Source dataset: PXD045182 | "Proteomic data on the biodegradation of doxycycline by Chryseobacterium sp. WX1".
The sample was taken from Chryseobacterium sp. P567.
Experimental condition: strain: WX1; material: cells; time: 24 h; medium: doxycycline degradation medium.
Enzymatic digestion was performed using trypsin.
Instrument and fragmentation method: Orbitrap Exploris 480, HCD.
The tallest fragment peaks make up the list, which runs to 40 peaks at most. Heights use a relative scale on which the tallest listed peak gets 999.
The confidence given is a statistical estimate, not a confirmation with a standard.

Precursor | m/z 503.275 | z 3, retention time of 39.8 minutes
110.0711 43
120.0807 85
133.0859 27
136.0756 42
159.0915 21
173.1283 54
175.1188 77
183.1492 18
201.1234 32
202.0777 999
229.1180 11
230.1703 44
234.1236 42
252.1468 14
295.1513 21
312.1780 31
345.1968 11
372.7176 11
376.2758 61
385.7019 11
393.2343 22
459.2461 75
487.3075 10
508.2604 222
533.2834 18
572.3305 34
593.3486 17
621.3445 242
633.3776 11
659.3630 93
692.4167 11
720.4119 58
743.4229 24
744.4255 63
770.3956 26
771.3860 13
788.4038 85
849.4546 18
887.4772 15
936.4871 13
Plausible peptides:
1. [+229.1629]-YN[+0.9840]LVESLFHR	0.99
PTMs: a TMT 6/10/11-plex tag on the N-terminus and deamidation on N2
Calculated mass: 1506.8034 Da
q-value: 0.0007
Measured neutral mass: 1506.803 Da
Assigned peaks: [(175.1188, "y1"), (312.1780, "y2"), (459.2461, "y3"), (572.3305, "y4"), (659.3630, "y5"), (788.4038, "y6"), (887.4772, "y7"), (393.2343, "b1"), (508.2604, "b2"), (621.3445, "b3"), (720.4119, "b4"), (849.4546, "b5"), (936.4871, "b6"), (295.1513, "y2-NH3"), (770.3956, "y6-H2O"), (385.7019, "y6-H2O++"), (593.3486, "a3"), (692.4167, "a4"), (173.1283, "int SL-CO"), (201.1234, "int SL"), (229.1180, "int N[+0.9840]L"), (110.0711, "H immonium"), (120.0807, "F immonium"), (136.0756, "Y immonium"), (230.1703, "whole tag")]